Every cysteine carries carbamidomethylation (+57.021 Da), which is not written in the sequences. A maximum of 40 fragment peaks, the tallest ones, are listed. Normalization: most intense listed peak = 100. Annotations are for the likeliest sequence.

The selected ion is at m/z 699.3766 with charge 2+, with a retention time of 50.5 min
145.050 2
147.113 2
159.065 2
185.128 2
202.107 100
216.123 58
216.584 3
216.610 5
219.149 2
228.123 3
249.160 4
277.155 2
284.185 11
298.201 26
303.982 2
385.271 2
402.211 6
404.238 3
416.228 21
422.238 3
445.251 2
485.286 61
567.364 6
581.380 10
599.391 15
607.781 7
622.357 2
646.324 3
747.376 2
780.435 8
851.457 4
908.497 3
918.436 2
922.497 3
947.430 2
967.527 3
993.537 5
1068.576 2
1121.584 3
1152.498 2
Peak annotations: y9 (993.537); a2 (249.160); y7 (851.457); y8 (922.497); y10 (1121.584); y3 (422.238); y1 (147.113); b2 (277.155); y5 (622.357)
Peptide: LYQAATQTVFQK, 90%
Theoretical neutral mass: 1396.7351 Da | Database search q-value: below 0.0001 | Species: Bos taurus | Neutral mass: 1396.739 Da | Stretches of unproven order: L1-Y2, T6-Q7, T8-V9, F10-Q11

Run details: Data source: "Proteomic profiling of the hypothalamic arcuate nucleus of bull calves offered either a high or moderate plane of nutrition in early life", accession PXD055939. The sample under study is from Bos taurus. The study asks how a high versus moderate plane of nutrition from 2 to 12 weeks of age affects the proteome of the hypothalamic arcuate nucleus in dairy bull calves, in the context of earlier reproductive development. Arcuate nucleus tissue was collected at 12 weeks of age from calves in both diet groups and analysed by label-free proteomics, alongside miRNA and mRNA sequencing. Sample details: material: hypothalamic arcuate nucleus. Proteolytic enzyme: trypsin. Instrument and fragmentation method: Q Exactive HF, HCD.